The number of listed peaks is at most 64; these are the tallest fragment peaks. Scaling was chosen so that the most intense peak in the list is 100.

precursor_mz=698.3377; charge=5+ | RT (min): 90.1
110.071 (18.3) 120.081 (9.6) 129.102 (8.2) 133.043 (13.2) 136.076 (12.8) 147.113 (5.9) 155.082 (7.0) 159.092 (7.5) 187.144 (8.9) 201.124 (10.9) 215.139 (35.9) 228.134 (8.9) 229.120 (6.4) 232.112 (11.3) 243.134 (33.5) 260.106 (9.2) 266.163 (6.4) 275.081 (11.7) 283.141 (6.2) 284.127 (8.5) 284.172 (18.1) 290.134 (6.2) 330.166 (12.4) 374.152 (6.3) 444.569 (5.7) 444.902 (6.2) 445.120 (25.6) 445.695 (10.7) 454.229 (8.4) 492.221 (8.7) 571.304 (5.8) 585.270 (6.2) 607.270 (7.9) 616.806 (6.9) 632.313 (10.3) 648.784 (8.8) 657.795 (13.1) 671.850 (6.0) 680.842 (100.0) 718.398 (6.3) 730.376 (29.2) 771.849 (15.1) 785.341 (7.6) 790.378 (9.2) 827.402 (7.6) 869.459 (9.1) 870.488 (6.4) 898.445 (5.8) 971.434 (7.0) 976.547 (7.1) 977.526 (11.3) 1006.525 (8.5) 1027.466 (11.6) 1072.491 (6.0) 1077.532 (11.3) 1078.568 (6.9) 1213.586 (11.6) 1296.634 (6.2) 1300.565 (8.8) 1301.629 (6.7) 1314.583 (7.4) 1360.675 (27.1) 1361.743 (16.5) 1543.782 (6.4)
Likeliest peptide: IESSSSHVAEGETLDLNC(+57.02)VVPGQ(+0.98)AHAQVTWHK 0.85
Modifications: carbamidomethylation on C18 and deamidation on Q23 | Formula: C149H231N43O52S | Monoisotopic mass: 3486.6474 Da | Mass error: +1.4 ppm | Intensity explained: 66% | Bond coverage: 14 of 31 | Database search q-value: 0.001 | Protein match: Basement membrane-specific heparan sulfate proteoglycan core protein (HSPG2, P98160) | Protein positions: 2731-2762 | Taxon: Homo sapiens
Fragment assignments:
680.842 → y12++
215.139 → a2
243.134 → b2
730.376 → y13++
1360.675 → y12
110.071 → imm H
284.172 → y2
771.849 → b15++
133.043 → imm C(cam)
657.795 → b13++
330.166 → b3
275.081 → internal NC(+57.02)
1027.466 → b10
232.112 → internal C(+57.02)V-CO
201.124 → internal VT
632.313 → y11++
260.106 → internal C(+57.02)V
869.459 → y7
228.134 → internal LN
648.784 → b13-H2O++
492.221 → internal PGQ(+0.98)AH
284.127 → internal PGQ(+0.98)
1006.525 → y8
454.229 → y12+++
129.102 → y1-H2O
607.270 → b12++
159.092 → imm W
1314.583 → b13
155.082 → internal PG
266.163 → y2-H2O
229.120 → internal LD
374.152 → internal NC(+57.02)V
147.113 → y1
571.304 → y4

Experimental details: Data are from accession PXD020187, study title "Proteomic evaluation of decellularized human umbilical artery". The sample was prepared from Homo sapiens. Conditions of this sample: material: umbilical artery; treatment: native (not decellularized). Digestion enzyme: trypsin. Instrument and fragmentation method: LTQ, HCD.